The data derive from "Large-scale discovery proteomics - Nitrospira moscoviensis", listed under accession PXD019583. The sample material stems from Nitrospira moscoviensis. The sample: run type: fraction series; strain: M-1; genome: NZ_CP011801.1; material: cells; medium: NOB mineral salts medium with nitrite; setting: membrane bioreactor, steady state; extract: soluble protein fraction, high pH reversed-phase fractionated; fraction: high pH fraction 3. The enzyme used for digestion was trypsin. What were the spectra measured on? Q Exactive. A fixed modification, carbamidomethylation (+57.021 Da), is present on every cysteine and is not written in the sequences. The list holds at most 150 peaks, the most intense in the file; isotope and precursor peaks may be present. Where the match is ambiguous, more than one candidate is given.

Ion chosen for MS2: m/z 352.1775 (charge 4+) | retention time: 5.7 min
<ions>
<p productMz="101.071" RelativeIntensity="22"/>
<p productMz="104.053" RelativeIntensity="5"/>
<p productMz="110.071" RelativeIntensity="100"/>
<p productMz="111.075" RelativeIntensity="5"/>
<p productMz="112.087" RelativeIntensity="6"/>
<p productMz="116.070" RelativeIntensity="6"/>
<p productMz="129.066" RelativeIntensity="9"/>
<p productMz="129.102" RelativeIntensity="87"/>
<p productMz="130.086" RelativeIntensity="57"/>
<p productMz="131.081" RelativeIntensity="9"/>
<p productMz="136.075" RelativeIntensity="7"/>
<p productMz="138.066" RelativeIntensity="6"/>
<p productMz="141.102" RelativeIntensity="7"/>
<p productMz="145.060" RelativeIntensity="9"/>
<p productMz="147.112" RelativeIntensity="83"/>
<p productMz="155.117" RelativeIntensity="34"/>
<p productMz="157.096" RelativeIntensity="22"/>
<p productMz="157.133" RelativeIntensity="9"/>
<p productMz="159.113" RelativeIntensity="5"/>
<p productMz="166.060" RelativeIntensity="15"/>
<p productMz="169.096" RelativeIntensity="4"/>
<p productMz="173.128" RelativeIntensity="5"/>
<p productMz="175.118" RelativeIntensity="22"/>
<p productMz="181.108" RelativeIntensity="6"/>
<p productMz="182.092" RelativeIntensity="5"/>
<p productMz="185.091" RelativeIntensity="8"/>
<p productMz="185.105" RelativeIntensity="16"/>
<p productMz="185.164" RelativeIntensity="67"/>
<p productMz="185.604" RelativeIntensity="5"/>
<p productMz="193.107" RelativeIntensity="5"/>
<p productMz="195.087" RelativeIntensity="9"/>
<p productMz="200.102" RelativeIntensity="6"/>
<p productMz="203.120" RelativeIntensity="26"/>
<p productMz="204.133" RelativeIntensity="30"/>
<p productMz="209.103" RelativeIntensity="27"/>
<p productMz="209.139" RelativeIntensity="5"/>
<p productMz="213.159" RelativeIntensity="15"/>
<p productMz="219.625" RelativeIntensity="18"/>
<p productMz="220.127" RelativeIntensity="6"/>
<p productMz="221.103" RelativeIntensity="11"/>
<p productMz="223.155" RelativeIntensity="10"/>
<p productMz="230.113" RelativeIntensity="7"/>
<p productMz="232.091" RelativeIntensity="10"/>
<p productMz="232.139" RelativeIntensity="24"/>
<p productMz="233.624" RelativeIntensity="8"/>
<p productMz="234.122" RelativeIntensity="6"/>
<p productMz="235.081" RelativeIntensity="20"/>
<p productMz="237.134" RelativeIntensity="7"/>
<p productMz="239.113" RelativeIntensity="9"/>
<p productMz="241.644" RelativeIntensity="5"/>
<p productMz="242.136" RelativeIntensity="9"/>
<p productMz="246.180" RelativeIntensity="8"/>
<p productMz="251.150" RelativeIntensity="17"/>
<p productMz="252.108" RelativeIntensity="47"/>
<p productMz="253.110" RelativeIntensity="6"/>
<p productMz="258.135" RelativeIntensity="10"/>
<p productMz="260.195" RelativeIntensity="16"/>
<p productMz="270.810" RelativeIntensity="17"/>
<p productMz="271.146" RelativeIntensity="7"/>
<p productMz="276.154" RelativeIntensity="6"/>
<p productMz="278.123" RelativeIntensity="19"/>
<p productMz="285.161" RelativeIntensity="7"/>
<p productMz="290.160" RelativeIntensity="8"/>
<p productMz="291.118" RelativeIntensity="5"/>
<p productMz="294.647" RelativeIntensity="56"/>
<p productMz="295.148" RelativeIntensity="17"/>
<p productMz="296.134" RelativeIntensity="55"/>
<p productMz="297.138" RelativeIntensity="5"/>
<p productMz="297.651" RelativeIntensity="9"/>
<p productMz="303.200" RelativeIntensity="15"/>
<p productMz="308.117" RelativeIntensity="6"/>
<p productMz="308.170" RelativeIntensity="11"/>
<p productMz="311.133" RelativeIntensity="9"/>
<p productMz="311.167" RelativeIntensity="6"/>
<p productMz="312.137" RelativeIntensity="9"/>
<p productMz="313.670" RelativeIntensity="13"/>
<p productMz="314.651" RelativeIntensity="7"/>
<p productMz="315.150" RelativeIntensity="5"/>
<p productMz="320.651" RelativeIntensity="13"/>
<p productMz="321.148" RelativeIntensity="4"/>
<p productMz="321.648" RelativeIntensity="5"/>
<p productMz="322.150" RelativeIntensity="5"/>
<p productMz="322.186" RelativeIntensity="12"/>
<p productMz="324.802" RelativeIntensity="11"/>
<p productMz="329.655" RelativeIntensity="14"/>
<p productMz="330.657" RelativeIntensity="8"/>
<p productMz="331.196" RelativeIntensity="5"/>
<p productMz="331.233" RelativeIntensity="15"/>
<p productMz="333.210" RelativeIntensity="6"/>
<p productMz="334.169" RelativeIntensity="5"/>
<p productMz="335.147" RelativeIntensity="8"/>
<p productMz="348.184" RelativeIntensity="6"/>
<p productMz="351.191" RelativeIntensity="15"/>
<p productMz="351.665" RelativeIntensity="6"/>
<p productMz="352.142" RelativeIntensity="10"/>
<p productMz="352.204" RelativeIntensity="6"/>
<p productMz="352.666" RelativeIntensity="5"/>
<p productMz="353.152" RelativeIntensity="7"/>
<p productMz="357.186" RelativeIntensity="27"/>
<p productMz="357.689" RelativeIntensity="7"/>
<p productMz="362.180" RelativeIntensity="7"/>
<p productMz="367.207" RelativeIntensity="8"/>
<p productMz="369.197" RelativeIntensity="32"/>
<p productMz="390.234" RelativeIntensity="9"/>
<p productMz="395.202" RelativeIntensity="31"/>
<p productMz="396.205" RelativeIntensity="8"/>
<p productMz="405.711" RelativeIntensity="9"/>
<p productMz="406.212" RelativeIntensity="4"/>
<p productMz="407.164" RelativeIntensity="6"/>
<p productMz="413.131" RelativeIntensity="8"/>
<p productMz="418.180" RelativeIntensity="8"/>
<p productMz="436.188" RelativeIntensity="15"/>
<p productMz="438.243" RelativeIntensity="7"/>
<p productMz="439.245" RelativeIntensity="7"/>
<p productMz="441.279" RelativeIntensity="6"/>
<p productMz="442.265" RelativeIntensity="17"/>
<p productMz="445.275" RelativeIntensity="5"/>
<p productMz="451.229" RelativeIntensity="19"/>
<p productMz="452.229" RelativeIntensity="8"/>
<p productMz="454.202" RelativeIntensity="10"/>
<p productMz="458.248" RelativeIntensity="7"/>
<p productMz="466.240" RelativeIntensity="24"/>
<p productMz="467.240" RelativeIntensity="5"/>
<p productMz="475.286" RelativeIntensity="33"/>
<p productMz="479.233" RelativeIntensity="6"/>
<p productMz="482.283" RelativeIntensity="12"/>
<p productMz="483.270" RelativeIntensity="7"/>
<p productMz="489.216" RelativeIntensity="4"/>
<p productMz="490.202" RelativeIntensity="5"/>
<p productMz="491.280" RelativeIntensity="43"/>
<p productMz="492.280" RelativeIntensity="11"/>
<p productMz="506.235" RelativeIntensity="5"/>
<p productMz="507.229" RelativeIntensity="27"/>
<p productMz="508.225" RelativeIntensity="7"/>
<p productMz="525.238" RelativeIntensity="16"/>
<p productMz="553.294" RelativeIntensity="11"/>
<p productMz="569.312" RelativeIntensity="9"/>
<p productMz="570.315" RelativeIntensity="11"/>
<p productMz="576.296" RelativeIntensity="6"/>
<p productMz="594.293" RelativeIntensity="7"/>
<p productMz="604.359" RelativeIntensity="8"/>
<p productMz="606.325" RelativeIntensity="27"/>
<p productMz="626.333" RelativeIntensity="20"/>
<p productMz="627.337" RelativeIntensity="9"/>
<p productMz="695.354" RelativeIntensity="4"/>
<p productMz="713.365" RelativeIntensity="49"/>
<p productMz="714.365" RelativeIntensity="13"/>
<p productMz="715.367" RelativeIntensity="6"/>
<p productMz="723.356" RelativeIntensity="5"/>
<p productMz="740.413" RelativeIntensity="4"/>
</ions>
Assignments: {"110.071": "immonium H", "713.365": "y7", "252.108": "b2", "369.197": "y3", "507.229": "b5-18", "357.186": "y7^2", "232.139": "y2", "175.118": "y1", "626.333": "y6", "235.081": "b2-17", "270.810": "y8^3", "185.105": "y3^2", "525.238": "b5", "436.188": "b4-18", "714.365": "y7 isotope", "313.670": "y6^2", "482.283": "y4", "308.170": "internal LHG", "454.202": "b4", "232.091": "internal SGS", "405.711": "y8^2", "627.337": "y6 isotope", "569.312": "y5", "335.147": "b3-18", "357.689": "y7^2 isotope", "271.146": "y8^3 isotope", "285.161": "y5^2", "112.087": "immonium R-17", "276.154": "y5-18^2", "715.367": "y7 2nd isotope", "253.110": "b2 isotope", "348.184": "y7-18^2", "111.075": "immonium H isotope", "185.604": "y3^2 isotope", "241.644": "y4^2", "695.354": "y7-18", "406.212": "y8^2 isotope"}
Possible peptides:
- NHTTAAPSGSLHGR, 99%
Molecular formula: C57H92N22O20 | Error: -3.5 ppm | Intensity explained: 29% | Bond coverage: 11 of 13 | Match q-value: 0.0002 | Taxon: Nitrospira moscoviensis | Measured neutral mass: 1404.681 Da | Stretches of unproven order: N1-H2
Further peaks fit a co-eluting peptide: SAHVAQQALK [z=3] - y1 147.112, y2 260.195, b3 296.134, y3 331.233, b4 395.202, b5 466.240, b6 594.293